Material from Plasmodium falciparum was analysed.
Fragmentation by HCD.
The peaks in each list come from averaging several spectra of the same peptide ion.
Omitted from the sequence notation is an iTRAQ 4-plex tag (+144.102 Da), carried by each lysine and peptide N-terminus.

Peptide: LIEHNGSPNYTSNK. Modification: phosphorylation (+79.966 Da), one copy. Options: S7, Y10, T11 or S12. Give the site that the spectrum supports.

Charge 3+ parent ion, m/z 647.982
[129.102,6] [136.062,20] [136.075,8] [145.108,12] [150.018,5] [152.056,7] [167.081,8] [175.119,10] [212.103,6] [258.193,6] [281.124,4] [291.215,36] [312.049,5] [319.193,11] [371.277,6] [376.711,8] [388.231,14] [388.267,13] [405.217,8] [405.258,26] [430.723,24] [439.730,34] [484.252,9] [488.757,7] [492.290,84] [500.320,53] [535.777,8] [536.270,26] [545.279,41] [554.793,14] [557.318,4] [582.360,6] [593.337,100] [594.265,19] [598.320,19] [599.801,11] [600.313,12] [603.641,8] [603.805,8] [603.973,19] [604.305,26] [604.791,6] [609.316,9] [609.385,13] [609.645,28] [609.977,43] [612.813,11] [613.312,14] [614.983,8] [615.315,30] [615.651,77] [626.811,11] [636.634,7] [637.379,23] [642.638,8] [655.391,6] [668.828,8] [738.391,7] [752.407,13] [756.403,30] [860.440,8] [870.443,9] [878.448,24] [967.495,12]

A modification at S7 accounts for y5 at 756.403, y6 at 870.443 and y7 at 967.495, whereas one at Y10 does not. Placement on S7 fits y4 at 593.337, y5 at 756.403 and y7 at 967.495; placement on T11 does not. The ions y3 at 492.290, y4 at 593.337 and y5 at 756.403 fit S7 and not S12. It is on S7, making the peptide LIEHNGS[+79.9663]PNYTSNK.

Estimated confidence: 0.99
Matched peaks: 291.22: y1 | 405.26: y2 | 492.29: y3 | 593.34: y4 | 756.40: y5 | 870.44: y6 | 967.50: y7 | 484.25: y7^2 | 258.19: b1 | 371.28: b2 | 500.32: b3 | 637.38: b4 | 319.19: b4^2 | 388.23: y2-NH3 | 738.39: y5-H2O | 609.39: a4 | 212.10: internal-PN | 136.08: Y immonium | 145.11: tag ion